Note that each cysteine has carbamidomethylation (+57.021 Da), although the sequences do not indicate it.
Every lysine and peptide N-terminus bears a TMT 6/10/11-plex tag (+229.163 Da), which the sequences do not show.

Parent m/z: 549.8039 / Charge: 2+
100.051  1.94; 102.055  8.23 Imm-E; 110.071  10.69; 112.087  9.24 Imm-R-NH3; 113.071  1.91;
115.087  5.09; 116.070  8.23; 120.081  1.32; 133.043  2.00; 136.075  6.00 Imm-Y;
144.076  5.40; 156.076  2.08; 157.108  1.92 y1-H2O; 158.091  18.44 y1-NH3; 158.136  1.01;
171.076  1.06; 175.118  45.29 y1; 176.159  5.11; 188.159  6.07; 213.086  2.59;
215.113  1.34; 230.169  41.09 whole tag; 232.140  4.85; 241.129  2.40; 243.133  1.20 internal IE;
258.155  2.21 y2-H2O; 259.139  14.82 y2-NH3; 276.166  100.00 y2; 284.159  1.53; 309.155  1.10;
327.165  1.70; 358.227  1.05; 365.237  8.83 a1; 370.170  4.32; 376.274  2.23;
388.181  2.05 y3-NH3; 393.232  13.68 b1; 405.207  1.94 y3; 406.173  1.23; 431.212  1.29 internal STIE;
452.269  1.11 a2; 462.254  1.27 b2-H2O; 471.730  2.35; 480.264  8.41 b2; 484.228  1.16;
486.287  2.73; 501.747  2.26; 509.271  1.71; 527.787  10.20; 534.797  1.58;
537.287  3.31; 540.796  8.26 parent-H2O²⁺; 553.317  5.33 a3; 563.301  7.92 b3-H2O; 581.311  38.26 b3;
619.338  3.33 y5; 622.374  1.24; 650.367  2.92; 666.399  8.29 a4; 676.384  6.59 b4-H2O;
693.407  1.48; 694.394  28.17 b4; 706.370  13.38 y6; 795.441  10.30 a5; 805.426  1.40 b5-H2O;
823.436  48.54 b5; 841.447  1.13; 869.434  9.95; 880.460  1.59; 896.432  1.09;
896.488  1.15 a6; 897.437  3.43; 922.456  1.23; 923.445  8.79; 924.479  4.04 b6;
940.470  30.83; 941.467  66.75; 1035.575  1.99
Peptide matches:
1. YSTIETR	99%
Error: +1.2 ppm
Backbone bonds with an ion: 6 of 6
Source protein: DNA mismatch repair protein MSH2 (NEMVEDRAFT_v1g188431, A7SD83)
Protein positions: 396-402
Species: Nematostella vectensis
Residues whose order the peaks leave open: none

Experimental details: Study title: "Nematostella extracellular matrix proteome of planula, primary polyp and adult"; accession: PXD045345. The specimen is from Nematostella vectensis. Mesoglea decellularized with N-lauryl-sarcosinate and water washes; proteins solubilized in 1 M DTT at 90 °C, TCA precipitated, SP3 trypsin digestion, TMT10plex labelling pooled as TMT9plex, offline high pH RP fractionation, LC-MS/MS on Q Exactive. Sample details: material: decellularized mesoglea (extracellular matrix). Enzymatic digestion was performed using trypsin. Instrument | Q Exactive.